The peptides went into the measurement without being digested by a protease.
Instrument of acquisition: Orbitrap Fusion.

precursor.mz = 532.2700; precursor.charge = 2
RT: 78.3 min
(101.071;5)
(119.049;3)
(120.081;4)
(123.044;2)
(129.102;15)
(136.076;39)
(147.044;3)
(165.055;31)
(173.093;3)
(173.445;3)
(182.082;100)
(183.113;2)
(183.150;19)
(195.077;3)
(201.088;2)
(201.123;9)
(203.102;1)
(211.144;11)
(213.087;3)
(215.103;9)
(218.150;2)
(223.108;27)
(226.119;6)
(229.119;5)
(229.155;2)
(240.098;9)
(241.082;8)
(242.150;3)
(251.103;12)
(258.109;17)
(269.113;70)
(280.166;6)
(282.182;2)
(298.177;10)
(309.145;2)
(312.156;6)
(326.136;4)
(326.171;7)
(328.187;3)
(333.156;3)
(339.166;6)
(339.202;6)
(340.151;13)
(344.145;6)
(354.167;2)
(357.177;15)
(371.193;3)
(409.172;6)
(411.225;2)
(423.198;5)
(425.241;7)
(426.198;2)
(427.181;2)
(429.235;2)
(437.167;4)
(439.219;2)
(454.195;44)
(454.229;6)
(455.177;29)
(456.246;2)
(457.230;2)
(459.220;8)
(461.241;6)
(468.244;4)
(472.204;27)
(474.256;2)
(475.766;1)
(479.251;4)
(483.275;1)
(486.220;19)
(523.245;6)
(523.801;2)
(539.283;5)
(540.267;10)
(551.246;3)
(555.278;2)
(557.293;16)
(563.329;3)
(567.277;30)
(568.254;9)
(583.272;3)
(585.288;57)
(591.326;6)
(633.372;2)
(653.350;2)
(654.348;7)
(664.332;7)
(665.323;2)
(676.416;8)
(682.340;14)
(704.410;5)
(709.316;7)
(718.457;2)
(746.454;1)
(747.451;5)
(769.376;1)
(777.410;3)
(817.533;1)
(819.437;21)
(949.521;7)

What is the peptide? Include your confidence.
QEVDLPISY [confident]

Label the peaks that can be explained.
182.082 -> y1 | 269.113 -> y2 | 479.251 -> y4 | 258.109 -> b2 | 357.177 -> b3 | 472.204 -> b4 | 585.288 -> b5 | 682.340 -> b6 | 251.103 -> y2-H2O | 461.241 -> y4-H2O | 240.098 -> b2-H2O | 241.082 -> b2-NH3 | 339.166 -> b3-H2O | 340.151 -> b3-NH3 | 454.195 -> b4-H2O | 455.177 -> b4-NH3 | 567.277 -> b5-H2O | 664.332 -> b6-H2O | 777.410 -> b7-H2O | 101.071 -> a1 | 557.293 -> a5 | 654.348 -> a6 | 183.113 -> internal IS-H2O | 183.150 -> internal LP-CO | 201.123 -> internal IS | 211.144 -> internal LP | 215.103 -> internal VD | 229.119 -> internal EV | 280.166 -> internal PIS-H2O | 298.177 -> internal PIS | 326.136 -> internal EVD-H2O | 326.171 -> internal DLP | 328.187 -> internal VDL | 344.145 -> internal EVD | 425.241 -> internal VDLP | 457.230 -> internal EVDL | 136.076 -> Y immonium

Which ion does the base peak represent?
m/z 182.082 = y1; the last residue (Y), charge 1+.